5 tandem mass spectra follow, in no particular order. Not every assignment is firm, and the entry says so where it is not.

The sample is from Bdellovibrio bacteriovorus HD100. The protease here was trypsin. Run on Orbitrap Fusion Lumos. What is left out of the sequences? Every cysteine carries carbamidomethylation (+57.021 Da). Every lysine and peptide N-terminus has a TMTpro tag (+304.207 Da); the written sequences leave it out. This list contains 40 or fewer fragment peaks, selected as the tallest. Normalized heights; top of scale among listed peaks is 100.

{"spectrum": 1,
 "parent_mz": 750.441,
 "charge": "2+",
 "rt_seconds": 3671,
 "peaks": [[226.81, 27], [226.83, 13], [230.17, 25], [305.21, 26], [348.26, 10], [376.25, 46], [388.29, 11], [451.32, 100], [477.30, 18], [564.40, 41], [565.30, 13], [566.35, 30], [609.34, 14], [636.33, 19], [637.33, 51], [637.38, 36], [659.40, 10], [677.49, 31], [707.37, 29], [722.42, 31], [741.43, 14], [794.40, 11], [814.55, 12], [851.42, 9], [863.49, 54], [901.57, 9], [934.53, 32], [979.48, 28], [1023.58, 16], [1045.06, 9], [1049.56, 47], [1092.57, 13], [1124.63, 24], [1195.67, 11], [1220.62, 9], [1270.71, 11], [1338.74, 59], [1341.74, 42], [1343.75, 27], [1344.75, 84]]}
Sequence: ATCILADK
Confidence in the match: 50%
Other possibilities: ATCLLADK, 50%
These differ only by I and L, which have the same mass.
Fragment annotation under the best match: 305.21 -> cleaved tag | 348.26 -> a1 | 376.25 -> b1 | 451.32 -> y1 | 477.30 -> b2 | 566.35 -> y2 | 609.34 -> a3 | 637.33 -> b3 | 637.38 -> y3 | 741.43 -> precursor-18^2 | 863.49 -> b5 | 934.53 -> b6 | 1023.58 -> y6 | 1049.56 -> b7 | 1124.63 -> y7

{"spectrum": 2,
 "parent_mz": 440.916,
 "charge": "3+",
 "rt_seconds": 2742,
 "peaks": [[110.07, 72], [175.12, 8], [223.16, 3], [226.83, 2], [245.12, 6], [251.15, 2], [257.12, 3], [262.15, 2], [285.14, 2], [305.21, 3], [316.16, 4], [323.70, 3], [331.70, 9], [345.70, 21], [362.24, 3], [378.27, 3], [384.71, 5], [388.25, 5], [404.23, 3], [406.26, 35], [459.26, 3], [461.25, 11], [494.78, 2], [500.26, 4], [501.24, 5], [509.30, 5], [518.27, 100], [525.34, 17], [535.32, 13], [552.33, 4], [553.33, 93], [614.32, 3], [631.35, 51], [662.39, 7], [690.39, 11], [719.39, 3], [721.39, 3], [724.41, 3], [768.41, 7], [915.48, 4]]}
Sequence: TFHLGGAASR
Confidence in the match: 50%
Other possibilities: TFHIGGAASR, 50%
These differ only by I and L, which have the same mass.
Fragment annotation under the best match: 110.07 -> Imm-H | 175.12 -> y1 | 223.16 -> int HL-28 | 245.12 -> y2-17 | 251.15 -> int HL | 257.12 -> int GGAA | 262.15 -> y2 | 285.14 -> int FH | 305.21 -> cleaved tag | 316.16 -> y3-17 | 345.70 -> b3^2 | 378.27 -> a1 | 384.71 -> y8^2 | 404.23 -> y4 | 406.26 -> b1 | 459.26 -> b6^2 | 461.25 -> y5 | 494.78 -> b7^2 | 500.26 -> y6-18 | 501.24 -> y6-17 | 518.27 -> y6 | 525.34 -> a2 | 535.32 -> b2-18 | 553.33 -> b2 | 614.32 -> y7-17 | 631.35 -> y7 | 662.39 -> a3 | 690.39 -> b3 | 768.41 -> y8 | 915.48 -> y9

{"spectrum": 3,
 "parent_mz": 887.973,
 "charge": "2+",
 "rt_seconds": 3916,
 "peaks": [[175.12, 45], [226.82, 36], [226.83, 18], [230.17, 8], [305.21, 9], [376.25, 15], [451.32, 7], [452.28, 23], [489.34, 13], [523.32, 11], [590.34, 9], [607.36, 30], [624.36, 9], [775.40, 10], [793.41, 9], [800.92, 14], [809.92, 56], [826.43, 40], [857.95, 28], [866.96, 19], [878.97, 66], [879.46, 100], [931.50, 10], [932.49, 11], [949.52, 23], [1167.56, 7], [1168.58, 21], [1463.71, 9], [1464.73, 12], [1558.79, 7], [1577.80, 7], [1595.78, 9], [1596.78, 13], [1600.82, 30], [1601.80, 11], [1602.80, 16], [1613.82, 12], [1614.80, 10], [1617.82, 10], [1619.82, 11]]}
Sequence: FATSDLNDLYRR
Confidence in the match: 99%
Elemental formula: C72[13C]7H124N20[15N]2O24
Fragment annotation: 175.12 -> y1 | 305.21 -> cleaved tag | 452.28 -> b1 | 523.32 -> b2 | 590.34 -> y4-17 | 607.36 -> y4 | 624.36 -> b3 | 800.92 -> b11^2 | 826.43 -> b5 | 878.97 -> precursor-18^2 | 879.46 -> precursor-17^2 | 931.50 -> y7-18 | 932.49 -> y7-17 | 949.52 -> y7 | 1168.58 -> b8 | 1600.82 -> b11

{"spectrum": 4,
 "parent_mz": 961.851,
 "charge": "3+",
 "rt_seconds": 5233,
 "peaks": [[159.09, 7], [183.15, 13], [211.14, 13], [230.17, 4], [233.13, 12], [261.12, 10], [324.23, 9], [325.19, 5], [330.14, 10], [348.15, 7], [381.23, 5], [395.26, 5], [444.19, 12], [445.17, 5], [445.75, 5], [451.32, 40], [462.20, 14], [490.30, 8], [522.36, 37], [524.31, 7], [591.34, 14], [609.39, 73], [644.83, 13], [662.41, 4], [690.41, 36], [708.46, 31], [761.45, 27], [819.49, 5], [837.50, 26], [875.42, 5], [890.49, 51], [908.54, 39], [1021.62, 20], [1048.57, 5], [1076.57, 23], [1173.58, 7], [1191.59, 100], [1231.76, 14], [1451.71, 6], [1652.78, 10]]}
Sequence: GQTVAEWDPYSNPIIAEVSAK
Confidence in the match: 99%
Elemental formula: C118[13C]14H205N27[15N]4O40
Fragment annotation: 159.09 -> Imm-W | 183.15 -> int PI-28 | 211.14 -> int PI | 233.13 -> int PY-28 | 261.12 -> int PY | 324.23 -> int PII | 325.19 -> int NPI | 330.14 -> int PYS-18 | 348.15 -> int PYS | 395.26 -> int PIIA | 451.32 -> y1 | 462.20 -> int PYSN | 490.30 -> b2 | 522.36 -> y2 | 524.31 -> int PIIAE | 591.34 -> b3 | 609.39 -> y3 | 662.41 -> a4 | 690.41 -> b4 | 708.46 -> y4 | 761.45 -> b5 | 819.49 -> y5-18 | 837.50 -> y5 | 890.49 -> b6 | 908.54 -> y6 | 1021.62 -> y7 | 1048.57 -> a7 | 1076.57 -> b7 | 1173.58 -> b8-18 | 1191.59 -> b8 | 1231.76 -> y9 | 1451.71 -> b10 | 1652.78 -> b12

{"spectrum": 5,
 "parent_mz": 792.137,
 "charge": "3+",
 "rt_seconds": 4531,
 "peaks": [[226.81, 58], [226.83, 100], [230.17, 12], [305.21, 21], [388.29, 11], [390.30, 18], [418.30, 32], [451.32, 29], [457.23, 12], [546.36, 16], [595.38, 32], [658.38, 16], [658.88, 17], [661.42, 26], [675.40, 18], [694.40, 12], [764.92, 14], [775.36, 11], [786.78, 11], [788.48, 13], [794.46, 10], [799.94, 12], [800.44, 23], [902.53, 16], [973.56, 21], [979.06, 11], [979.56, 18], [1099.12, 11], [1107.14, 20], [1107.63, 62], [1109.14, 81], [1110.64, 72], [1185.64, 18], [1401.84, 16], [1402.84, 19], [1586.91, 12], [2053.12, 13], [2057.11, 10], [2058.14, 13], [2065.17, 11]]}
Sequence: LQELNAPDIIIRNEK
Confidence in the match: 99%
Elemental formula: C93[13C]14H182N24[15N]4O31
Fragment annotation: 305.21 -> cleaved tag | 390.30 -> a1 | 418.30 -> b1 | 451.32 -> y1 | 546.36 -> b2 | 595.38 -> y7^2 | 658.38 -> b3-17 | 675.40 -> b3 | 694.40 -> y3 | 788.48 -> b4 | 902.53 -> b5 | 973.56 -> b6 | 979.06 -> y14^2 | 979.56 -> y14^2+i | 1185.64 -> b8 | 1401.84 -> y9 | 1402.84 -> y9+i | 1586.91 -> y11